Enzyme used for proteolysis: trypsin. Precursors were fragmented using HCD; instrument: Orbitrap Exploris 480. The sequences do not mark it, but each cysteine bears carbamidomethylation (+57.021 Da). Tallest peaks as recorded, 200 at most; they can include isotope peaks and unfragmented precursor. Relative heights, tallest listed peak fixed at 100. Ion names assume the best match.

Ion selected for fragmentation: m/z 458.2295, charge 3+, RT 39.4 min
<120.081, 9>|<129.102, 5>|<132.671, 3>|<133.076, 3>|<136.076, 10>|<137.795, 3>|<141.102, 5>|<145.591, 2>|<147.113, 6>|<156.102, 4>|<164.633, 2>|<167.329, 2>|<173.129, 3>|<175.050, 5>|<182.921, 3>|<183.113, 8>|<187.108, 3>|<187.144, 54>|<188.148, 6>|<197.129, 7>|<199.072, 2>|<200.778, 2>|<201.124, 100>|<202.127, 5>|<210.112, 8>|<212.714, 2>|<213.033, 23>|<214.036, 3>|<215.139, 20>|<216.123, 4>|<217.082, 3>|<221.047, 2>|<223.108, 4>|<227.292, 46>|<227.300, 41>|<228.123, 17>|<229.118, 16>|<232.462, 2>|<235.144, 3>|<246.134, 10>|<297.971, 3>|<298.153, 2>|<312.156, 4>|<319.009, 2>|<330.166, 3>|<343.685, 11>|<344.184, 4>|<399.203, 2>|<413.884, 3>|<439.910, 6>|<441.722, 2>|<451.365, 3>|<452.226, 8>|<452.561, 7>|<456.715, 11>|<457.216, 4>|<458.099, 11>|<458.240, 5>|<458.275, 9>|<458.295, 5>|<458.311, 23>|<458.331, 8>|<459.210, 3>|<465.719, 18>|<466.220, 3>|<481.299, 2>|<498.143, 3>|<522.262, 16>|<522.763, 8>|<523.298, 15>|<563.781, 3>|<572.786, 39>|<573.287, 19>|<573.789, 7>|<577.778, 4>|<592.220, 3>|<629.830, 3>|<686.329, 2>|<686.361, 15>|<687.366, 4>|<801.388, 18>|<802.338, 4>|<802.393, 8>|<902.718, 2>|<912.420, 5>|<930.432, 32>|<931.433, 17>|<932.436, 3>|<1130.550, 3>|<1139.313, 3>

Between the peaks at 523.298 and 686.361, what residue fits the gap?
A gap of 163.063 fits tyrosine (Y), residue mass 163.063.

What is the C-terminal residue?
K = lysine.

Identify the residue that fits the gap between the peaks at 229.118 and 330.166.
The observed gap, 101.048, agrees with the residue mass of threonine (T), 101.048.

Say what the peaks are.
y1 +K 147.11
y4 +GRY 523.30
y5 +Y 686.36
y5 2+ 343.69
y6 +D 801.39
y7 +E 930.43
y7 2+ 465.72
y8 2+ +L 522.26
y9 2+ +T 572.79
b2 +DL 229.12
b3 +T 330.17
y1-H2O 129.10
y7-H2O 912.42
y9-H2O 2+ 563.78
b3-H2O 312.16
a2 201.12
precursor-H2O 3+ 452.23
internal-LT-CO 187.14
internal-LT-H2O 197.13
internal-LT 215.14
internal-TLE 344.18
internal-TLED 459.21
imm. Y 136.08
internal-LT-CO iso1 188.15
a2 iso1 202.13
precursor-H2O 3+ iso1 452.56
y7 2+ iso1 466.22
y8 2+ iso1 522.76
y9 2+ iso1 573.29
y9 2+ iso2 573.79
y5 iso1 687.37
y6 iso1 802.39
y7 iso1 931.43
y7 iso2 932.44

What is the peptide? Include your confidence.
DLTLEDYGRYK, probability 99%

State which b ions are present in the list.
b2 and b3.

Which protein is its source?
Hyaluronan and proteoglycan link protein 1 (HAPLN1, P10915), residues 128 to 138.

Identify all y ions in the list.
y1, y4, y5, y6, y7, y8 and y9.

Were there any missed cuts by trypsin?
1, namely after R9.